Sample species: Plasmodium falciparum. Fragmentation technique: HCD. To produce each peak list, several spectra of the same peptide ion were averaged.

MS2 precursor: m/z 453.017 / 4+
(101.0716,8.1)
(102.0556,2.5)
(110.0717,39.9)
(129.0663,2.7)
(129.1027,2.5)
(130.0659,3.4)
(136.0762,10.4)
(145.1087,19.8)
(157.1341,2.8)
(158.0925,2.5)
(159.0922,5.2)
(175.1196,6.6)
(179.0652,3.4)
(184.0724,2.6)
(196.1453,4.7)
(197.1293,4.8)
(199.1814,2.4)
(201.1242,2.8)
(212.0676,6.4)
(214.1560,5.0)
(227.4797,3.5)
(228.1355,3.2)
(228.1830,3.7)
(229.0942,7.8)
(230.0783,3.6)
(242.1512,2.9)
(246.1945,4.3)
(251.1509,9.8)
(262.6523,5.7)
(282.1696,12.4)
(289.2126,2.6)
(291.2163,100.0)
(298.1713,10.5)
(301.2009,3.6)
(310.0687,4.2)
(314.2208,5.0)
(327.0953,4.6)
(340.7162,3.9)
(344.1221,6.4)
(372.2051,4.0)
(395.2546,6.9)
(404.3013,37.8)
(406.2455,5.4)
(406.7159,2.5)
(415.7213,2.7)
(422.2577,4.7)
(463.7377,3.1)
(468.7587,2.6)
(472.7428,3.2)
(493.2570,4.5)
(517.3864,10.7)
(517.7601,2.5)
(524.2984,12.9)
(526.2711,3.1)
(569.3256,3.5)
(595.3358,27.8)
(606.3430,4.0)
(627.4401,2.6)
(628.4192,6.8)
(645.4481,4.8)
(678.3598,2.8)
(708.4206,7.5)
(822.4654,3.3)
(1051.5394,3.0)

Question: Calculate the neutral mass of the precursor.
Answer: (m/z − 1.00728) × 4 = 1808.039 Da.

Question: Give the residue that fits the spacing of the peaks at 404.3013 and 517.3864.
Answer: Peak-to-peak difference 113.0851; matches leucine or isoleucine (L/I), residue mass 113.0841.

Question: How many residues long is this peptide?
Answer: Peptide length = 13 residues.

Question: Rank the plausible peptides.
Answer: [+144.1021]-HIEAINNDIQIIK[+144.1021]
ID confidence: 0.99

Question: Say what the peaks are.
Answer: imm(Q) (101.0716), imm(E) (102.0556), imm(H) (110.0717), whole tag (145.1087), internal IQ-CO (214.1560), internal IN (228.1355), internal NN (229.0942), internal ND (230.0783), internal IQ (242.1512), b3²⁺ (262.6523), b1 (282.1696), y1 (291.2163), b4²⁺ (298.1713), internal NND (344.1221), b2 (395.2546), y2 (404.3013), b7²⁺ (468.7587), y3 (517.3864), b8-NH3²⁺ (517.7601), b3 (524.2984), b8²⁺ (526.2711), b4 (595.3358), y4-H2O (627.4401), y4-NH3 (628.4192), y4 (645.4481), b5 (708.4206), b6 (822.4654), b8 (1051.5394)

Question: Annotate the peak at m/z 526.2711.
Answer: For m/z 526.2711, the assignment is b8²⁺: the first 8 residues (HIEAINND), charge 2+.

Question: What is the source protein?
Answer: Merozoite surface protein 9 (MSP9, Q8I5D2), residues 597 to 609.

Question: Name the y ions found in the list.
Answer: y1, y2, y3 and y4.